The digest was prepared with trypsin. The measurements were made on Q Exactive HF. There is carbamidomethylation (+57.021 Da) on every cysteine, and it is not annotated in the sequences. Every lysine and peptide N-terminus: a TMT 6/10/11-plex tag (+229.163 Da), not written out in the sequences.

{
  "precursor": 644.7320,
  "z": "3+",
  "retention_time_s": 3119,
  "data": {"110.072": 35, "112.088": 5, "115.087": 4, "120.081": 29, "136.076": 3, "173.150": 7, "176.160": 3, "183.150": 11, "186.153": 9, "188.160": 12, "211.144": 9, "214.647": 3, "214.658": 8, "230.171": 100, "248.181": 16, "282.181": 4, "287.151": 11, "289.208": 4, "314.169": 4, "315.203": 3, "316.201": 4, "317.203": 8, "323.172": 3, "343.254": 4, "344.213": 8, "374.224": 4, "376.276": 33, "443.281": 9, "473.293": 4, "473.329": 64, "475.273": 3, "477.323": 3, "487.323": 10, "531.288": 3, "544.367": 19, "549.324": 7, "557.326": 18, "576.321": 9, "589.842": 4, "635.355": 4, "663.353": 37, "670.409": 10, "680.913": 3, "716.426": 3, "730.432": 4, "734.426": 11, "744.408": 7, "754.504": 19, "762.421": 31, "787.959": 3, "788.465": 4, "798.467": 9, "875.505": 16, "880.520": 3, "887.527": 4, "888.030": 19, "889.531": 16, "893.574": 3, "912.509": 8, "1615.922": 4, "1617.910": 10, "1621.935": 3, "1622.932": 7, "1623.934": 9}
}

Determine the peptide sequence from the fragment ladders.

Neutral precursor mass: 1931.174 Da, from m/z 644.7320 at charge 3+.

The y series goes from the C-terminus, and its starting value is water plus a proton (19.018):
y1 376.276: +357.258 = K(+229.16)
y2 473.329: +97.053 = P
y3 544.367: +71.038 = A
y5 754.504: +210.137 = tentatively L/I + P, order unknown
Last y ion to whole peptide (MH+): 1177.68 = a gap of unknown composition

b series, reading in from the N-terminus, initial value a proton (1.007):
b1 317.203: +316.196 = S with the terminal +229.16
b2 374.224: +57.021 = G
b3 475.273: +101.049 = T
b4 576.321: +101.048 = T
b5 663.353: +87.032 = S
b6 762.421: +99.068 = V
b7 875.505: +113.084 = L/I

Given the precursor mass, the b ion at 875.505 and the y ion at 754.504 break bonds that are 303.18 apart: tentatively F + R, order unknown

Sequence with mass gaps: SGTTSVL[gap 303.18][gap 210.137]APK. Leu and Ile weigh the same, so both are written L.

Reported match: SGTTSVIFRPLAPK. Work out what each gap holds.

303.18: FR, 303.170 by calculation
210.137: PL, 210.137 by calculation
Whole peptide: calculated 1931.161 Da, measured 1931.174.

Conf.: 99%
Identified fragments:
230.171	cleaved tag
473.329	y(2)
663.353	b(5)
376.276	y(1)
762.421	b(6)
120.081	imm. F
544.367	y(3)
754.504	y(5)
875.505	b(7)
183.150	internal PL-CO
734.426	a(6)
576.321	b(4)
211.144	internal PL
317.203	b(1)
744.408	b(6)-H2O
112.088	imm. R-NH3
289.208	a(1)
730.432	b(12)(2+)
282.181	internal PLA
374.224	b(2)
589.842	b(9)(2+)
635.355	a(5)
893.574	y(6)-NH3
475.273	b(3)